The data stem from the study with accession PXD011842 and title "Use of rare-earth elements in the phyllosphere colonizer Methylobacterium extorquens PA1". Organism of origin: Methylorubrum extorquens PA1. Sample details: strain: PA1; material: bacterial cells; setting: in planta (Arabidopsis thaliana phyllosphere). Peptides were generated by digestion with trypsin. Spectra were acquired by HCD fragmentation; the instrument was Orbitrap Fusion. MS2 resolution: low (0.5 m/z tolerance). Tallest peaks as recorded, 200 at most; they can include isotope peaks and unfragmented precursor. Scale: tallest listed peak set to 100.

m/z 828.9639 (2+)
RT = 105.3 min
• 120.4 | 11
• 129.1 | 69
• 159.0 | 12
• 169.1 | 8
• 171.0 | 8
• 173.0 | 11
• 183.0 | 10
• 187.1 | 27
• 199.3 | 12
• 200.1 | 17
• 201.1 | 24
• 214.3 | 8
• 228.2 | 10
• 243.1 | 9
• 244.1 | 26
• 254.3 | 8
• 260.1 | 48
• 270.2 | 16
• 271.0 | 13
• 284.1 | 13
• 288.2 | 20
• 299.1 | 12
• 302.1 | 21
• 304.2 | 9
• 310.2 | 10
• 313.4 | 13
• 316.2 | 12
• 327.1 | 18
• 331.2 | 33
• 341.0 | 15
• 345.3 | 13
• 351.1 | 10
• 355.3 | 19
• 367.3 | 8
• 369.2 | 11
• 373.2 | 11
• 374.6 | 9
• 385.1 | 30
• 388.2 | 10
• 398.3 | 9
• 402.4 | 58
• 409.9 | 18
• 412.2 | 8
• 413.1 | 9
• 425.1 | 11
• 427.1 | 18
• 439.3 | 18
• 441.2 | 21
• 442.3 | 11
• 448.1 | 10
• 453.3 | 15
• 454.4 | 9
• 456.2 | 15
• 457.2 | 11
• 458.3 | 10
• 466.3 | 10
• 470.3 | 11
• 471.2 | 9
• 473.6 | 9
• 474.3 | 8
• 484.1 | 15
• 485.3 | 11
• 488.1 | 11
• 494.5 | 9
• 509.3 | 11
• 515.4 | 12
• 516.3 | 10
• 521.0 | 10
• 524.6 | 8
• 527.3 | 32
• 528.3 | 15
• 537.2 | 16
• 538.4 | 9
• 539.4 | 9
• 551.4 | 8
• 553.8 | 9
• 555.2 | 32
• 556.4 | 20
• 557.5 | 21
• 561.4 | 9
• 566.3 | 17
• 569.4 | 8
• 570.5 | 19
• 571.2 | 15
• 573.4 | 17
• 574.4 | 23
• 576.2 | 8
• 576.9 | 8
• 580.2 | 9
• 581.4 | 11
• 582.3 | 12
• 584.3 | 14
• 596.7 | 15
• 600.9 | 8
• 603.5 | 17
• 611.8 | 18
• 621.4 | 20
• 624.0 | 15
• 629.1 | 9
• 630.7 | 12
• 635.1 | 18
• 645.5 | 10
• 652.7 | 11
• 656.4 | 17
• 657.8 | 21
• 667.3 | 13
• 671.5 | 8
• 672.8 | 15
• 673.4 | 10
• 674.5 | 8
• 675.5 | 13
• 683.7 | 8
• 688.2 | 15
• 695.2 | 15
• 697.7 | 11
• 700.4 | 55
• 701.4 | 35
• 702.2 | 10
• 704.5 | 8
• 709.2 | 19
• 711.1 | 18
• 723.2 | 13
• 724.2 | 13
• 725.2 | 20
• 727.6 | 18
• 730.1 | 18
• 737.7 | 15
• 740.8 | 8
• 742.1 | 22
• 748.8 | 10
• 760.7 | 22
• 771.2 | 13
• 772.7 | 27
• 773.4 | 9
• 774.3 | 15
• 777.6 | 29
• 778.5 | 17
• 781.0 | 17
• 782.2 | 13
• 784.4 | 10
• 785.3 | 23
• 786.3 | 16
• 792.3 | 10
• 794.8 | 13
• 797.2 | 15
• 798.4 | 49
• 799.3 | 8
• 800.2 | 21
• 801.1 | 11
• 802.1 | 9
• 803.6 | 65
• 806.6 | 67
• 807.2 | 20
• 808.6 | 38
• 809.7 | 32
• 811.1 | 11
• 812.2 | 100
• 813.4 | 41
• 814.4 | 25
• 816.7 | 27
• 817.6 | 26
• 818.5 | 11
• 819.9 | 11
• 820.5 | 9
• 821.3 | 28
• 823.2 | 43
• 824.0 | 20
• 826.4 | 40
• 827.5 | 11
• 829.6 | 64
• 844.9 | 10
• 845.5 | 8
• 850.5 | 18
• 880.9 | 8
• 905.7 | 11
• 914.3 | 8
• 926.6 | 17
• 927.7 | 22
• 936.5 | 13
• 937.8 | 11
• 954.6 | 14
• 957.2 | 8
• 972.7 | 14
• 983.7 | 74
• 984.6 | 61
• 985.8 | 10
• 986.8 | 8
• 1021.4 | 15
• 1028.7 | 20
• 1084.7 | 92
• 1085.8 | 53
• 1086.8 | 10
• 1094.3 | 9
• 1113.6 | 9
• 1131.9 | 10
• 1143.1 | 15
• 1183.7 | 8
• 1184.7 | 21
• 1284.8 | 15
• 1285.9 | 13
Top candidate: ADGETVTGLIGQLAAKL [near certain, 99%]
PTMs: none | Chemical formula: C72H125N19O25 | Calculated mass: 1655.9094 Da | Error: +2.3 ppm | Matched intensity: 18% | Backbone bonds with an ion: 12 of 16 | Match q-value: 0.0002 | Measured neutral mass: 1655.913 Da
Fragment ions: y2 260.1, y3 331.2, y4 402.4, y5 515.4, y7 700.4, y9 926.6, y10 983.7, y11 1084.7, y12 1183.7, y13 1284.8, b2 187.1, b3 244.1, b4 373.2, b5 474.3, b2-H2O 169.1, b5-H2O 456.2, b6-H2O 555.2, b9-H2O 826.4, a2 159.0, b9-H2O isotope 827.5, y11 isotope 1085.8, y13 isotope 1285.9